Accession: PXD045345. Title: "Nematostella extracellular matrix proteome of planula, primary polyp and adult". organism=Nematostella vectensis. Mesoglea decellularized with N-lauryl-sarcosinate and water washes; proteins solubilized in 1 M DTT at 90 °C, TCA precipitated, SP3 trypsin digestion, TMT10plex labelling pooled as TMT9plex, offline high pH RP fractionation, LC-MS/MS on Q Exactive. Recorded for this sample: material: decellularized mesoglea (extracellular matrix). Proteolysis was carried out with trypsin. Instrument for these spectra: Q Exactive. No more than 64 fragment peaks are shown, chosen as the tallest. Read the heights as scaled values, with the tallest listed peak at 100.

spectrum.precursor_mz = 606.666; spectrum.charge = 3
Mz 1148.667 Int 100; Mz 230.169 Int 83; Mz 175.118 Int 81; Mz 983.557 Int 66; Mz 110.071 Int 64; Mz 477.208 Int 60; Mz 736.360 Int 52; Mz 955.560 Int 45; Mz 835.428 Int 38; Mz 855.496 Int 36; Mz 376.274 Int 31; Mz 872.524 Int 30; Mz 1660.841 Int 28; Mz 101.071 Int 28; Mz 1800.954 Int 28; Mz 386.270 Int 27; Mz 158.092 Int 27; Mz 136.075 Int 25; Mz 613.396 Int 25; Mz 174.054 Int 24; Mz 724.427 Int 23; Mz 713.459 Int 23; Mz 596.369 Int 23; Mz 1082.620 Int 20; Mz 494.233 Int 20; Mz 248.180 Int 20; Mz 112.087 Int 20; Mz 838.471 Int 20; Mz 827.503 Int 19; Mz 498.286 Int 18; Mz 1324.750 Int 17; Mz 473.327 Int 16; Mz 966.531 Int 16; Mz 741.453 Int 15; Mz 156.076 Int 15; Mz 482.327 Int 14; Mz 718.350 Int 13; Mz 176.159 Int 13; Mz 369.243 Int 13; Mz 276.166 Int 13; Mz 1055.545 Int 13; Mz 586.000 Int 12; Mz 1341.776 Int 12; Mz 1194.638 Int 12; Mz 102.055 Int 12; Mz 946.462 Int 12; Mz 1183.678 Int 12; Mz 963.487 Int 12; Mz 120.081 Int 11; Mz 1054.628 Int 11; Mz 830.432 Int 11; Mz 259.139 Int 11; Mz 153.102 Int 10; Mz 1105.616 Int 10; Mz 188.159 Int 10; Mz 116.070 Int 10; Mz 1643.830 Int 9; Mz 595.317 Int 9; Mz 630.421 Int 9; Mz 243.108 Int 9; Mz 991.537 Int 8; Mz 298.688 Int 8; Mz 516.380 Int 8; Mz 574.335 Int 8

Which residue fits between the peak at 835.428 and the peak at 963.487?
The spacing of 128.059 matches glutamine (Q), whose residue mass is 128.059.

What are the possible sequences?
(+229.16)-RLNQNQVEIW(+31.99)TR
Match confidence: 90%

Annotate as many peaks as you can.
175.118: y1 +R, 276.166: y2 +T, 494.233: y3 +W(+31.99), 736.360: y5 +EI, 835.428: y6 +V, 963.487: y7 +Q, 386.270: b1 +(+229.16)-R, 613.396: b3 +LN, 741.453: b4 +Q, 855.496: b5 +N, 983.557: b6 +Q, 1082.620: b7 +V, 1324.750: b9 +EI, 158.092: y1-NH3, 259.139: y2-NH3, 477.208: y3-NH3, 718.350: y5-H2O, 946.462: y7-NH3, 482.327: b2-NH3, 596.369: b3-NH3, 298.688: b3-NH3++, 724.427: b4-NH3, 838.471: b5-NH3, 966.531: b6-NH3, 1194.638: b8-NH3, 713.459: a4, 827.503: a5, 955.560: a6, 1054.628: a7, 243.108: internal-NQ, 101.071: imm(Q), 102.055: imm(E), 112.087: imm(R-NH3), 230.169: intact tag

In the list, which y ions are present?
y1, y2, y3, y5, y6 and y7.